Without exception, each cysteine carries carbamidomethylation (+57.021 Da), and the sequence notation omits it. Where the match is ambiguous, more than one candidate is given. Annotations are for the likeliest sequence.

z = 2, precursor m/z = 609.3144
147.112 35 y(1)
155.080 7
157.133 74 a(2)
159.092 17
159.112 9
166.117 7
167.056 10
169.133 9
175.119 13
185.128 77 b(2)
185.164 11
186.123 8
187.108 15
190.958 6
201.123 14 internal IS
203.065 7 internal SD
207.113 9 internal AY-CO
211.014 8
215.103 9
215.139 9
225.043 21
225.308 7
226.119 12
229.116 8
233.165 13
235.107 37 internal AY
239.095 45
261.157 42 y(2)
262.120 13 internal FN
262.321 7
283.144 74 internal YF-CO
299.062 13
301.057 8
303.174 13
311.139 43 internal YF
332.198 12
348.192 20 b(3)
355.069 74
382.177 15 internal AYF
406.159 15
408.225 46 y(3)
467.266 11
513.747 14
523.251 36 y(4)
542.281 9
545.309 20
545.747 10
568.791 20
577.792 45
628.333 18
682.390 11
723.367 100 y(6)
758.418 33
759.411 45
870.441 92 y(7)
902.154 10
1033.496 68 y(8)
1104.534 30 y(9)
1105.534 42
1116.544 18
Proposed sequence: IAYFISDFNK [confident]
PTMs: none
Backbone bonds with an ion: 8 of 9
Organism: Bdellovibrio bacteriovorus
Order taken from the database: I5-S6

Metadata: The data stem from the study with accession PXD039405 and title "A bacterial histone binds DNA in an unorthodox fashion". Whole cell extracts or sucrose-gradient fractions digested with LysC/trypsin (iST PreOmics kit); nano-LC C18 with DMSO/formic acid gradients; data-dependent positive mode on Q Exactive (HCD) or LTQ Orbitrap Velos (CID); MaxQuant label-free quantification. Experimental condition: organism: Bdellovibrio bacteriovorus; material: cells; extract: whole cell extract; method: Q Exactive, HCD, 120 min gradient. The peptides come from proteins digested with trypsin. For these spectra the fragmentation method was HCD.